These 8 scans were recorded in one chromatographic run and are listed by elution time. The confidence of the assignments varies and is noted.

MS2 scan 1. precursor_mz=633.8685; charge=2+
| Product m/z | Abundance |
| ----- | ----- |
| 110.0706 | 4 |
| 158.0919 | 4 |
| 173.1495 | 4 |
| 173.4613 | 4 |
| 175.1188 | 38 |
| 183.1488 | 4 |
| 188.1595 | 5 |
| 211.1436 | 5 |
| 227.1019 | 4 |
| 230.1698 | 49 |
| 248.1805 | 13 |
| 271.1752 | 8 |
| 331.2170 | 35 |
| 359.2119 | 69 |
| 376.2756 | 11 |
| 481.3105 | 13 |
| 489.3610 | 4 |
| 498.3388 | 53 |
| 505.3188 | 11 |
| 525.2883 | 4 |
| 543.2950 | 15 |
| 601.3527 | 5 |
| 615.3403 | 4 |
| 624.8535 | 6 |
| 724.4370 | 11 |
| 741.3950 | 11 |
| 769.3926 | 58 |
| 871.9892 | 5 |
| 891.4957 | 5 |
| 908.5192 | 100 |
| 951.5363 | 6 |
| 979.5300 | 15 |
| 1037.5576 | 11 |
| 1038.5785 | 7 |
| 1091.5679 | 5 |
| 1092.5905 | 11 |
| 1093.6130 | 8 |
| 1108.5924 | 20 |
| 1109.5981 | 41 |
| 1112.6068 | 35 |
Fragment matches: 158.09 y1-NH3, 175.12 y1, 183.15 int PL-CO, 211.14 int PL, 227.10 int PE, 230.17 tag ion, 271.18 y2-NH3, 331.22 a1, 359.21 b1, 481.31 y4-NH3, 498.34 y4, 525.29 b3-H2O, 543.30 b3, 724.44 y6, 741.40 a5, 769.39 b5, 891.50 y8-NH3, 908.52 y8, 951.54 a7, 979.53 b7
What it could be:
* [+229.1629]-EPSPEPLLR	confident, 98%
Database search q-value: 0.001

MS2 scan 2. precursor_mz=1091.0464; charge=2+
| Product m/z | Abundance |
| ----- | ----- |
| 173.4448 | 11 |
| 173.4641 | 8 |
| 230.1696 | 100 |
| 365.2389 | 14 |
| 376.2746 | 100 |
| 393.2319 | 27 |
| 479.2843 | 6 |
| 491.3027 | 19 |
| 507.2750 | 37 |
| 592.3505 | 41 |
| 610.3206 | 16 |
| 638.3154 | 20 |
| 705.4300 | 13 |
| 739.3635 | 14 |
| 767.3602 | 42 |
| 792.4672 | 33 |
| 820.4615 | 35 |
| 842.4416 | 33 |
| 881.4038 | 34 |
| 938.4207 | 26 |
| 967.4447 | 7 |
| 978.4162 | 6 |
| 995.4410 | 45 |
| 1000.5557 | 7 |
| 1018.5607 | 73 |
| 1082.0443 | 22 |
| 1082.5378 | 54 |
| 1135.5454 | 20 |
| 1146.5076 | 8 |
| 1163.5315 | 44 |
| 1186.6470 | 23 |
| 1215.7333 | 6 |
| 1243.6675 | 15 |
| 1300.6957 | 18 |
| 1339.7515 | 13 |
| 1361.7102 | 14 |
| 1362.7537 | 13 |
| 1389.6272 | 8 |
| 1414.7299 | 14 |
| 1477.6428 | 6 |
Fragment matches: 230.17 tag ion, 365.24 a1, 376.27 y1, 393.23 b1, 479.28 a2, 491.30 y2, 507.28 b2, 592.35 y3, 610.32 a3, 638.32 b3, 705.43 y4, 739.36 a4, 767.36 b4, 792.47 y5, 881.40 b5, 938.42 b6, 967.44 a7, 978.42 b7-NH3, 995.44 b7, 1000.56 y7-H2O, 1018.56 y7, 1082.04 precursor-H2O^2+, 1082.54 precursor-NH3^2+, 1146.51 b9-NH3, 1163.53 b9, 1186.65 y9, 1243.67 y10, 1300.70 y11, 1389.63 b11, 1414.73 y12
What it could be:
* [+229.1629]-YNMENGGPAPESITDK[+229.1629]	confident, 99%
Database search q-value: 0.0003

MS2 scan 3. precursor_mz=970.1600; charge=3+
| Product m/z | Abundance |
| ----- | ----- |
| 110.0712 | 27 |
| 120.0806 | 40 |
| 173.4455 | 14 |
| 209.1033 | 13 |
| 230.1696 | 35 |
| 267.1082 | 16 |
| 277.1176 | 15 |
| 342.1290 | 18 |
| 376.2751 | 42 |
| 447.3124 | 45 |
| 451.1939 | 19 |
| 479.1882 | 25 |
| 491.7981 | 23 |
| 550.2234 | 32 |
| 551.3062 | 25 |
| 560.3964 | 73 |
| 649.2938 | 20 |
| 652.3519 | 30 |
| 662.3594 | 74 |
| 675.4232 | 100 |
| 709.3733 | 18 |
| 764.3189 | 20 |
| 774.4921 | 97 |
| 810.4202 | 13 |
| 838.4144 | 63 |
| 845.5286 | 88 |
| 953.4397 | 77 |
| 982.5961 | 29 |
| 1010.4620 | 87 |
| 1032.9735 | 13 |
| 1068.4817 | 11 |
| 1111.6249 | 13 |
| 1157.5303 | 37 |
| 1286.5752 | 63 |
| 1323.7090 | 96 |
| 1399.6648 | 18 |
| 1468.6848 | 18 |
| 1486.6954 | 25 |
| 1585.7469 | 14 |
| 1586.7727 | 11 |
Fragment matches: 110.07 immonium H, 120.08 immonium F, 209.10 int HA, 230.17 tag ion, 267.11 int EH, 277.12 int FE, 342.13 int PDE, 376.28 y1, 447.31 y2, 479.19 int PDEH, 491.80 y7^2+, 550.22 int PDEHA, 551.31 b3, 560.40 y3, 649.29 int PDEHAV, 652.35 b4, 662.36 y10^2+, 675.42 y4, 709.37 b5, 774.49 y5, 810.42 a6, 838.41 b6, 845.53 y6, 953.44 b7, 982.60 y7, 1010.46 b8, 1111.62 y8, 1157.53 b9, 1286.58 b10, 1323.71 y10, 1399.66 b11, 1468.68 b12-H2O, 1486.70 b12, 1585.75 b13
What it could be:
* [+229.1629]-TGYTGEDGFEISVPDEHAVDLAK[+229.1629]	confident, 99%
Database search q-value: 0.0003

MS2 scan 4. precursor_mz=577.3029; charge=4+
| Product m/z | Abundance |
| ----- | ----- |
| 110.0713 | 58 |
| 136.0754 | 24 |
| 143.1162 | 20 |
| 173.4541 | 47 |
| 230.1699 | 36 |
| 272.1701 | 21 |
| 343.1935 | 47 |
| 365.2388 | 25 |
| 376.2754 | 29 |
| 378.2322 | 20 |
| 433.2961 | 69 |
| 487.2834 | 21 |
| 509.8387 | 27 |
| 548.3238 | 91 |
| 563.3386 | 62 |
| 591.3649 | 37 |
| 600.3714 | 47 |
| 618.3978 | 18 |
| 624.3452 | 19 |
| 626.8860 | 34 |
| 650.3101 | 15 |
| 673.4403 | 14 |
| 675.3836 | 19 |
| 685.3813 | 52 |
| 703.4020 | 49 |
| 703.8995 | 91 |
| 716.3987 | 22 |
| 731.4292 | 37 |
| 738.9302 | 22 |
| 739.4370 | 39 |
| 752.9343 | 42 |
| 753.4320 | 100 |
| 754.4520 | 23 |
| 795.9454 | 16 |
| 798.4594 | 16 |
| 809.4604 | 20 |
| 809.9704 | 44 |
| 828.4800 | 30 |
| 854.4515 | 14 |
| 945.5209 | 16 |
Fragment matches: 136.08 immonium Y, 230.17 tag ion, 272.17 y2, 563.34 b3, 731.43 b5, 945.52 b7
What it could be:
* [+229.1629]-GIYPAVDPLDSTSTM[+15.9949]LQPR	possible, 60%
* something else	possible, 40%

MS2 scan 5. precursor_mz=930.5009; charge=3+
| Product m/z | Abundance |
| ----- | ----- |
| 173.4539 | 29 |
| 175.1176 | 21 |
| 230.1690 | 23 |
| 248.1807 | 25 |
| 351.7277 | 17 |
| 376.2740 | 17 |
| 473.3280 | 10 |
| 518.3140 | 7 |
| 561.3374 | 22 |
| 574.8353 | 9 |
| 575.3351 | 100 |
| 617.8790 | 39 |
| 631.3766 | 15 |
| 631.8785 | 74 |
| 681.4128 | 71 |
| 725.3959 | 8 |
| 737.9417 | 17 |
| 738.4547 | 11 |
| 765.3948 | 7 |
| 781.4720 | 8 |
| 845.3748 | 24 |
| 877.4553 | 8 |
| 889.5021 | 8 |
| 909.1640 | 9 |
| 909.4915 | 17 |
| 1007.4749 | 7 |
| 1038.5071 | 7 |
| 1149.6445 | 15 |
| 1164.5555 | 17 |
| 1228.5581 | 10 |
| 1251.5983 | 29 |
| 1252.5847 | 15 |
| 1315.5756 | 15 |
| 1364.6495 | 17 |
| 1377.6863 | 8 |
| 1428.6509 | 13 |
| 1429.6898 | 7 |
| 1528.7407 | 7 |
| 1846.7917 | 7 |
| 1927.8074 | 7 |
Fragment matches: 175.12 y1, 230.17 tag ion, 351.73 b2^2+, 518.31 b5^2+, 575.34 b6^2+, 631.88 b7^2+, 681.41 b8^2+, 737.94 b9^2+, 765.39 y7, 781.47 b10^2+, 909.16 precursor-CH4SO^3+, 909.49 precursor-CH4SO^3+ isotope, 1149.64 b6, 1164.56 y12-CH4SO, 1228.56 y12, 1251.60 y13-CH4SO, 1315.58 y13, 1428.65 y14
What it could be:
* [+229.1629]-K[+229.1629]DLYGNIVLSGGTTM[+15.9949]FSGIADR	probable, 90%
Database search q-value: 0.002

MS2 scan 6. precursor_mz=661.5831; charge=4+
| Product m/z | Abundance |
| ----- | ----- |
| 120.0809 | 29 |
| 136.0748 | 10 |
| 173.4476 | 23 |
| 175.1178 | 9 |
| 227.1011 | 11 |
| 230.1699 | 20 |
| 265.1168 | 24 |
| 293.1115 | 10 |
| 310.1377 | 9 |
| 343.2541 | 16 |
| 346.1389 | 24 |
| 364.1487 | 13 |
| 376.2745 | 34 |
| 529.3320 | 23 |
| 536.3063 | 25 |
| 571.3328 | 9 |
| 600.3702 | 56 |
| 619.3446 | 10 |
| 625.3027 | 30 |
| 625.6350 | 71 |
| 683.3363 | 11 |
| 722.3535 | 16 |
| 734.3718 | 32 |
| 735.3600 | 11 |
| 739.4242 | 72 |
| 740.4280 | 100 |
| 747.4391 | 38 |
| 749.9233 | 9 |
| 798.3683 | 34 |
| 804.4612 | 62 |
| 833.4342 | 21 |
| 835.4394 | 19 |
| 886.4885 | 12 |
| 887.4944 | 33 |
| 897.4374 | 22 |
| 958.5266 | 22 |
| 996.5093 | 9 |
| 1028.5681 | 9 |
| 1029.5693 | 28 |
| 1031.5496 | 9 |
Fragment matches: 120.08 immonium F, 230.17 tag ion, 343.25 b1, 376.27 y1, 529.33 b2, 536.31 y2, 600.37 b3, 619.34 y3-CH4SO, 683.34 y3, 734.37 y4-CH4SO, 747.44 b4, 798.37 y4, 804.46 b5, 833.43 y5-CH4SO, 897.44 y5, 996.51 y6
What it could be:
* [+229.1629]-IWAFGPETTGPNM[+15.9949]VVDM[+15.9949]C[+57.0215]K[+229.1629]	confident, 99%
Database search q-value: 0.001

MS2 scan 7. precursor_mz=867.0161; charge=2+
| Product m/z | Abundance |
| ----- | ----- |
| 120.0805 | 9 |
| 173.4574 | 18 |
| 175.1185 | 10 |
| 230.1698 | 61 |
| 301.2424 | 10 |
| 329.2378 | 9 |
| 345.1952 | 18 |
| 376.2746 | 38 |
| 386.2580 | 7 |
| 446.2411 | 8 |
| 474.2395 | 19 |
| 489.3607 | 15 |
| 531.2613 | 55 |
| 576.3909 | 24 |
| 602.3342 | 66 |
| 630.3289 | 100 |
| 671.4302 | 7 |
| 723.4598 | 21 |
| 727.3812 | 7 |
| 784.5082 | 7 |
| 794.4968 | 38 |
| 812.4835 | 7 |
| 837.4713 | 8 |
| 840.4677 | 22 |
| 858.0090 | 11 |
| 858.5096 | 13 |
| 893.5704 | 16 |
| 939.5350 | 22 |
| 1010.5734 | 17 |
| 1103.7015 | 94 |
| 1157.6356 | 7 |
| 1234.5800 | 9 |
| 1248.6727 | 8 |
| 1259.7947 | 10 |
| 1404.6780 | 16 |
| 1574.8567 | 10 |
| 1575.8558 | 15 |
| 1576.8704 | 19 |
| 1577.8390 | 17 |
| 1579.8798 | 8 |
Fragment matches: 120.08 immonium F, 230.17 tag ion, 345.20 b1, 376.27 y1, 446.24 a2, 474.24 b2, 489.36 y2, 531.26 b3, 576.39 y3, 602.33 a4, 630.33 b4, 723.46 y4, 727.38 b5, 794.50 y5, 840.47 b6, 858.01 precursor-H2O^2+, 858.51 precursor-NH3^2+, 893.57 y6, 939.54 b7, 1010.57 b8, 1103.70 y8, 1157.64 b9, 1259.79 y10
What it could be:
* [+229.1629]-DEGVPLVAFSLK[+229.1629]	confident, 99%
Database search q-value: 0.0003

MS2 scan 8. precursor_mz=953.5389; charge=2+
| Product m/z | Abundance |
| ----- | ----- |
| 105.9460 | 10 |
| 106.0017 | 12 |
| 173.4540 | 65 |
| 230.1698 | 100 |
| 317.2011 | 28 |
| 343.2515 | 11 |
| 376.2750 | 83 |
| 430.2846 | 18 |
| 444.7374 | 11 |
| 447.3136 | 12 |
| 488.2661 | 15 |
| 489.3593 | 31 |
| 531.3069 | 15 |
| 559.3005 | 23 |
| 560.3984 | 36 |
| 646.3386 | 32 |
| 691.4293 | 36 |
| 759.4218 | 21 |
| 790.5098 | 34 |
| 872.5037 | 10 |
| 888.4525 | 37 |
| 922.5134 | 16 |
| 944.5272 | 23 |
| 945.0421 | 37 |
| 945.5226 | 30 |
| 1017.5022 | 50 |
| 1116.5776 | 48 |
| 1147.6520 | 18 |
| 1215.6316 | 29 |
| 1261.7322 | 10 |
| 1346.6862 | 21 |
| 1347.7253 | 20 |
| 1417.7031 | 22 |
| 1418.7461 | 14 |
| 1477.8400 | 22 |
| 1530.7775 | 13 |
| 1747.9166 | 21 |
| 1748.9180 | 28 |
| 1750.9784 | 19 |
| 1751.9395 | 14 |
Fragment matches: 230.17 tag ion, 317.20 b1, 376.28 y1, 488.27 b3, 489.36 y2, 531.31 a4, 559.30 b4, 560.40 y3, 646.34 b5, 691.43 y4, 759.42 b6, 790.51 y5, 888.45 b7, 944.53 precursor-H2O^2+, 945.04 precursor-NH3^2+, 1017.50 b8, 1116.58 b9, 1147.65 y8, 1215.63 b10, 1346.69 b11, 1417.70 b12, 1530.78 b13
What it could be:
* [+229.1629]-SGNASLEEVVMALK[+229.1629]	confident, 99%
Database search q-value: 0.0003

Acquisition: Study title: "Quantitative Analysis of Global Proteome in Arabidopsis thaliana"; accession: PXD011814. Material from Arabidopsis thaliana was analysed. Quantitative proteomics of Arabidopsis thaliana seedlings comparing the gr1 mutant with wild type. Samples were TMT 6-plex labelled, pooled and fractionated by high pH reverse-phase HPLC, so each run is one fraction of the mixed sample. Sample conditions: material: seedling. Digestion protease: trypsin. Mass spectrometer: Q Exactive. Fragmentation method: HCD.